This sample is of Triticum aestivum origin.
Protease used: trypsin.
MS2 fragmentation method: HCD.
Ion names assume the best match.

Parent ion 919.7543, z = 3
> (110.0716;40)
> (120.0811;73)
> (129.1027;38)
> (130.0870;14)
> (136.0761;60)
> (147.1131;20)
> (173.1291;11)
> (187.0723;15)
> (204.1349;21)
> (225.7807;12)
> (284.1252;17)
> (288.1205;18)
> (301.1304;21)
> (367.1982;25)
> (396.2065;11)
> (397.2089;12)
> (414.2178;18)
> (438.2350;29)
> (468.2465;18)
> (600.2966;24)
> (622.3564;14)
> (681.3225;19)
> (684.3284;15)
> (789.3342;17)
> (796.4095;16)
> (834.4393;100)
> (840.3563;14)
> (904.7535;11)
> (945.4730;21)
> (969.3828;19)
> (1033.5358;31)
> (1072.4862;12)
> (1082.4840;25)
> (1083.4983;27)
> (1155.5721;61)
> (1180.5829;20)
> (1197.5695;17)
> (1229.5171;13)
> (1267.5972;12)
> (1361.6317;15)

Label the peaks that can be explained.
147.1131 y1+ | 204.1349 y2+ | 367.1982 y3+ | 438.2350 y4+ | 622.3564 y6+ | 834.4393 y8+ | 1033.5358 y10+ | 187.0723 b2+ | 288.1205 b3+ | 840.3563 b8+ | 969.3828 b9+ | 1082.4840 b10+ | 1229.5171 b11+ | 789.3342 b14++ | 129.1027 y1-H2O+ | 130.0870 y1-NH3+ | 945.4730 y9-NH3+ | 284.1252 int PDA | 397.2089 int PDAL | 468.2465 int PDALA | 110.0716 imm. H | 120.0811 imm. F | 136.0761 imm. Y

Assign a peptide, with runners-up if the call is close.
#1 GETVSNHDELM[Oxidation]SNFFAQPDALAYGK, very strong, 99%
Another precursor seems to contribute: HYIWPVTADNYLQPSTSVVDDAHK/3 at m/z 919.45, with 301.1304 b2+ | 414.2178 b3+ | 600.2966 b4+ | 1155.5721 y11+ | 1197.5695 b10+